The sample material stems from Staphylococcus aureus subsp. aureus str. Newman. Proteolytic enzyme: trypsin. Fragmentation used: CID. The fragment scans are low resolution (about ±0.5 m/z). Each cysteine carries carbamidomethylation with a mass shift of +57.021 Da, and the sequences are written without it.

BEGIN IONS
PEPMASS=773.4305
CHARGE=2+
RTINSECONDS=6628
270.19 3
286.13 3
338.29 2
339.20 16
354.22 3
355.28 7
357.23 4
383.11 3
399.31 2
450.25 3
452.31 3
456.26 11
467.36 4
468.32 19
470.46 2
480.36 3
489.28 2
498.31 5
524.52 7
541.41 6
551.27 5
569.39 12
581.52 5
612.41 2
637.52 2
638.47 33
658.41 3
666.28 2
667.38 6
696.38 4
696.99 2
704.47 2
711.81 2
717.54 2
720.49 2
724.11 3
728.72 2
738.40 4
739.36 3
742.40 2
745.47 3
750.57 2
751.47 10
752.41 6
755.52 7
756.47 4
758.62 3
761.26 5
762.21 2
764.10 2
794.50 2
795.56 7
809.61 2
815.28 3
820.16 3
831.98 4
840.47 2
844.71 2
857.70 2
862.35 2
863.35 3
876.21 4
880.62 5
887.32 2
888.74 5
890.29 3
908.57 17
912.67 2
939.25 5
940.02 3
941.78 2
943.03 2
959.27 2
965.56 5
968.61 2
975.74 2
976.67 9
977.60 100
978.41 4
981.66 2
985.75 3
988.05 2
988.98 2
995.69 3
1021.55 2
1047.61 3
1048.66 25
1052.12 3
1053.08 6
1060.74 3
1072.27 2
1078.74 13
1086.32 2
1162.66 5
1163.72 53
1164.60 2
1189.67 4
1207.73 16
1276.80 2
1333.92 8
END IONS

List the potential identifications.
VLGIDAPEIGIEPGR[Label:13C(6)15N(4)]
Probability correct: 0.99

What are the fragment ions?
270.19 -> b3+, 339.20 -> y3+, 355.28 -> a4+, 468.32 -> y4+, 470.46 -> a5+, 480.36 -> b5-H2O+, 498.31 -> b5+, 541.41 -> a6+, 569.39 -> b6+, 581.52 -> y5+, 638.47 -> y6+, 667.38 -> y13++, 751.47 -> y7+, 752.41 -> y7+ isotope, 795.56 -> b8+, 908.57 -> b9+, 965.56 -> b10+, 977.60 -> y9+, 978.41 -> y9+ isotope, 1048.66 -> y10+, 1060.74 -> b11-H2O+, 1078.74 -> b11+, 1163.72 -> y11+, 1164.60 -> y11+ isotope, 1189.67 -> b12-H2O+, 1207.73 -> b12+, 1333.92 -> y13+

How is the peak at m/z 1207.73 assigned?
mz=1207.73; ion=b12+; description=the first 12 residues (VLGIDAPEIGIE), charge 1+

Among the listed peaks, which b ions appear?
b3, b5, b6, b8, b9, b10, b11 and b12.

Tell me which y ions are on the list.
y3, y4, y5, y6, y7, y9, y10, y11 and y13.

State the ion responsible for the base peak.
The peak at m/z 977.60 is assigned to y9+, which represents the last 9 residues (PEIGIEPGR), charge 1+.